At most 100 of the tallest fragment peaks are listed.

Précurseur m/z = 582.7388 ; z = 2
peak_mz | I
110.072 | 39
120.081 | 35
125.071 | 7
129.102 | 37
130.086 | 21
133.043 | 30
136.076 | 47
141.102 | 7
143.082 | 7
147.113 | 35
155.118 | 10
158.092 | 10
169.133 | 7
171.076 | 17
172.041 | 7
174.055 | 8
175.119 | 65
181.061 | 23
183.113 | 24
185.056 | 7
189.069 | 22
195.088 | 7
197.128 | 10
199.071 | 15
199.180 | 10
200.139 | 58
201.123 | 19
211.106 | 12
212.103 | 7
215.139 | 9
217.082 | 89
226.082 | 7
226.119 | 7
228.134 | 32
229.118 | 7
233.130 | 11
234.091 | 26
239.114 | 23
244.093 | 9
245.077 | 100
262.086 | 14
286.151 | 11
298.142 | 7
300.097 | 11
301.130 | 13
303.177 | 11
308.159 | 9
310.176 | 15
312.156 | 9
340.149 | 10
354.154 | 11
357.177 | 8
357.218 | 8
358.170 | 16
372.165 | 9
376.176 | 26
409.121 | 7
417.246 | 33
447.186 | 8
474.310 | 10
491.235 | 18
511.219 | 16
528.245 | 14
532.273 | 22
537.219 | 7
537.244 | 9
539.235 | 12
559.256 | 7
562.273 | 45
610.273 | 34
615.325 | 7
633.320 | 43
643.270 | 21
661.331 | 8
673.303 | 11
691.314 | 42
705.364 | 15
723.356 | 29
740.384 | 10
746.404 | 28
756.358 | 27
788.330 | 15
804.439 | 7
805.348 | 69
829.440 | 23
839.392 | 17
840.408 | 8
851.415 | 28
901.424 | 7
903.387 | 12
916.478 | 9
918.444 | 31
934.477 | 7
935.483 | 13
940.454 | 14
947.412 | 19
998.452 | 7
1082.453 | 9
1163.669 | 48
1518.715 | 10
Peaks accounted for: 147.113: y1 +K, 310.176: y2 +Y, 528.245: y3 +W(+31.99), 643.270: y4 +D, 756.358: y5 +L, 903.387: y6 +M(+15.99), 262.086: b2 +C(+57.02)T, 409.121: b3 +M(+15.99), 129.102: y1-18, 130.086: y1-17, 511.219: y3-17, 839.392: y6-64, 133.043: a1, 234.091: a2, 136.076: imm. Y
Best match: C(+57.02)TM(+15.99)LDW(+31.99)YK
Confidence: low, 40%
Measured neutral mass: 1163.463 Da

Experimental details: The study's record names Spodoptera frugiperda and Trichoplusia ni. Conditions of this sample: strain: Sf21; material: cells; extract: tryptic peptides, high pH reversed-phase prefractionated; method: MaxQuant Andromeda peak list, HCD FTMS. The proteins underwent trypsin digestion. The software merged each recognised isotope cluster into one peak at charge 1.